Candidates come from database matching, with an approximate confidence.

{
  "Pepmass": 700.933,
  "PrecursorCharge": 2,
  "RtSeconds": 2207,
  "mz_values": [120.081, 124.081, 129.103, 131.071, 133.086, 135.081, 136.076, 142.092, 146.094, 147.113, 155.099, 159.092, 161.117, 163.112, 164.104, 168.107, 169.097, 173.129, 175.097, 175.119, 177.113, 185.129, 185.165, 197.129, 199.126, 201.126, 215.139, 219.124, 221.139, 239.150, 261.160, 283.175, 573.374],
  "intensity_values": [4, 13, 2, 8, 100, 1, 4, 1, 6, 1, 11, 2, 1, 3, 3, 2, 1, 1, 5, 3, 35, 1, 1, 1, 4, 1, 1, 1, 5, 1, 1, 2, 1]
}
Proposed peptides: unknown

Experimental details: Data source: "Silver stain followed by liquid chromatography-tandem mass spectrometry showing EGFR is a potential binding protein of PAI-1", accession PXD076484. The biological material was derived from Homo sapiens. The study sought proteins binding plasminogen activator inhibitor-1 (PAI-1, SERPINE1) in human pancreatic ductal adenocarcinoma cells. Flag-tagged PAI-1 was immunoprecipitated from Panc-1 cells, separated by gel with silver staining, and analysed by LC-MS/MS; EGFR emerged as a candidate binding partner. Experimental condition: strain: Panc-1; material: pancreatic ductal adenocarcinoma cells; treatment: pull-down with bait Flag-PAI-1; extract: anti-Flag immunoprecipitate. Enzymatic digestion was performed using trypsin. Instrument and fragmentation method: Q Exactive Plus, HCD.